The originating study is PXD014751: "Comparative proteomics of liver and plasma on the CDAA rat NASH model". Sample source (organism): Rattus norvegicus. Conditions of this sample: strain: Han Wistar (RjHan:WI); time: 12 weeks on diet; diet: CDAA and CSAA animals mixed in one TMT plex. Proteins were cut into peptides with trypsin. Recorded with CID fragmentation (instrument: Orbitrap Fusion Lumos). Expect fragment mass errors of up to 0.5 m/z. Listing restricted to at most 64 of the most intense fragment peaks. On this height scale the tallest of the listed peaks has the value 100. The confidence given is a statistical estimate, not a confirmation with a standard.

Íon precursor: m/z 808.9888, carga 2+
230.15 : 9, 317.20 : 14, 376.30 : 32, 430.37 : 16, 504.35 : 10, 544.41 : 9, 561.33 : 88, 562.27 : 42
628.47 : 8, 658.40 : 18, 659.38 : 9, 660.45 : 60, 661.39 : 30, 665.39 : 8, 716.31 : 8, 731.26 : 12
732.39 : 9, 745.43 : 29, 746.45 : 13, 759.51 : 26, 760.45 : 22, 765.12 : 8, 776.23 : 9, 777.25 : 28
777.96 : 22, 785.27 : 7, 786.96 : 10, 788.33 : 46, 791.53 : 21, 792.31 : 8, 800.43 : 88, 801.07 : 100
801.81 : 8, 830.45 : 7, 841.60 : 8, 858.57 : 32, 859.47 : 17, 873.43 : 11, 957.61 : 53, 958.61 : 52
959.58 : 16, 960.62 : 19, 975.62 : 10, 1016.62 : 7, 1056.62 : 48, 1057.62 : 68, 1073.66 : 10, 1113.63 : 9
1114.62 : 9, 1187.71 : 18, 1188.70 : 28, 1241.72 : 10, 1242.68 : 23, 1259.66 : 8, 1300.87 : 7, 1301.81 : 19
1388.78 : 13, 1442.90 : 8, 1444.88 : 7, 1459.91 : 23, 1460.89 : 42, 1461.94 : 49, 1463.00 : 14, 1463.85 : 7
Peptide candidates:
  (+229.16)-SINNSLVVGQK(+229.16) (0.99)
Modifications: a TMT 6/10/11-plex tag on the N-terminus and a TMT 6/10/11-plex tag on K11 | Elemental formula: C65[13C]8H127N17[15N]2O21 | Theoretical neutral mass: 1615.9663 Da | Bond coverage: 10 of 10 | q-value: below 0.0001 | Protein match: Protein-glutamine gamma-glutamyltransferase 2 (Tgm2, Q9WVJ6) | Location: 415-425 | Organism: Rattus norvegicus | Measured neutral mass: 1615.963 Da | Residues the ladder does not order: none
Identified fragments: 317.20 b1, 376.30 y1, 430.37 b2, 504.35 y2, 544.41 b3, 561.33 y3, 562.27 y3 13C, 658.40 b4, 659.38 b4 13C, 660.45 y4, 661.39 y4 13C, 745.43 b5, 746.45 b5 13C, 759.51 y5, 800.43 precursor-H2O++, 830.45 a6, 858.57 b6, 859.47 b6 13C, 957.61 b7, 959.58 y7, 1056.62 b8, 1073.66 y8, 1113.63 b9, 1187.71 y9, 1241.72 b10, 1300.87 y10